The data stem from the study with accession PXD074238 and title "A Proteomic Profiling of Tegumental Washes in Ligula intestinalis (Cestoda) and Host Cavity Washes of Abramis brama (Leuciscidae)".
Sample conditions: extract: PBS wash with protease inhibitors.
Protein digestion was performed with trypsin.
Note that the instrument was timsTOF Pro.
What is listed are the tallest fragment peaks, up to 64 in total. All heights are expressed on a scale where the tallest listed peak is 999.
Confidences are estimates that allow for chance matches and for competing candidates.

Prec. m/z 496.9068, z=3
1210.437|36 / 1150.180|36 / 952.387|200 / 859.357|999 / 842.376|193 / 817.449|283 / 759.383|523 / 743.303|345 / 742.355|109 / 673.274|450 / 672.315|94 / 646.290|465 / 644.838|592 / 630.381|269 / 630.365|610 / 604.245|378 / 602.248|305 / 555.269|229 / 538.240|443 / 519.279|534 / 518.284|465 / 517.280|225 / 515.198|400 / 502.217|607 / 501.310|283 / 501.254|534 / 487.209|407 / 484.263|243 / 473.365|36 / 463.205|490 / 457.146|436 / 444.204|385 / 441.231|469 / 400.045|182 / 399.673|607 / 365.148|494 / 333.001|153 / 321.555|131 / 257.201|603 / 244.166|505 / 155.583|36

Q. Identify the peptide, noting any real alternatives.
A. KGDGEN[Deamidated]AWLWSPK (95%)

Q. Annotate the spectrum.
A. 244.166 [y(2)] | 487.209 [b(5)] | 517.280 [y(4)] | 602.248 [b(6)] | 630.365 [y(5)] | 673.274 [b(7)] | 859.357 [b(8)]

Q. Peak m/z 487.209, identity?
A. The annotation at m/z 487.209 is b(5), which stands for the first 5 residues (KGDGE), charge 1+.

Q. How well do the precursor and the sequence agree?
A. The calculated m/z comes out at 496.9088, for an error of -4.0 ppm.

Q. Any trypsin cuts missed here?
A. Missed cleavage count: 1; located after K1.

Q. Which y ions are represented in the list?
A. y2, y4 and y5.